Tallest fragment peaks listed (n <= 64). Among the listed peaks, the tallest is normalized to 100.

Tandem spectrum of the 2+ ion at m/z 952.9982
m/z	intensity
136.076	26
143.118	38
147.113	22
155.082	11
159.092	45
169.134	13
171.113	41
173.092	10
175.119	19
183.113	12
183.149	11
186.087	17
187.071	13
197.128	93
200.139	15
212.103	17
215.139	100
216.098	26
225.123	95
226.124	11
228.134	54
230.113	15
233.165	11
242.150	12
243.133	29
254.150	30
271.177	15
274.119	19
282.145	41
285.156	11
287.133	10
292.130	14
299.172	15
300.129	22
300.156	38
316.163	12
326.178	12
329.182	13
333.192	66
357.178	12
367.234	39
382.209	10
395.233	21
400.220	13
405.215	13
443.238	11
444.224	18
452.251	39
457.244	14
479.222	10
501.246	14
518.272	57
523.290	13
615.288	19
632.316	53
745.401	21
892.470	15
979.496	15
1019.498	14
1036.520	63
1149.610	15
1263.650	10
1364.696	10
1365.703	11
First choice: EIGLGATNIGSFINGQWK
Certainty: firm
Other contenders: none
Molecular formula: C86H133N23O26
Matched intensity: 78%
Cleavages seen: 13 of 17
Precursor neutral mass: 1903.982 Da
Annotated peaks: 143.118 internal IG-CO; 147.113 y1; 155.082 internal AT-H2O; 159.092 imm. W; 171.113 internal IG; 173.092 internal AT; 186.087 internal GQ; 200.139 internal NI-CO; 212.103 internal GAT-H2O; 215.139 a2; 216.098 internal TN; 225.123 b2-H2O; 228.134 internal NI; 230.113 internal GAT; 242.150 internal LGA; 243.133 b2; 274.119 internal GSF-H2O; 282.145 b3-H2O; 285.156 internal NIG; 287.133 internal ATN; 292.130 internal GSF; 299.172 internal GLGA; 300.129 internal NGQ; 300.156 b3; 316.163 y2-NH3; 329.182 internal TNI; 333.192 y2; 395.233 b4-H2O; 400.220 internal ATNI; 405.215 internal IGSF; 443.238 y3-H2O; 444.224 y3-NH3; 452.251 b5-H2O; 501.246 y4-NH3; 518.272 y4; 523.290 b6-H2O; 615.288 y5-NH3; 632.316 y5; 745.401 y6; 892.470 y7; 979.496 y8; 1019.498 y9-NH3; 1036.520 y9; 1149.610 y10; 1263.650 y11; 1364.696 y12; 1365.703 y12+i

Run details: Digest: trypsin. Fragmentation mode: HCD.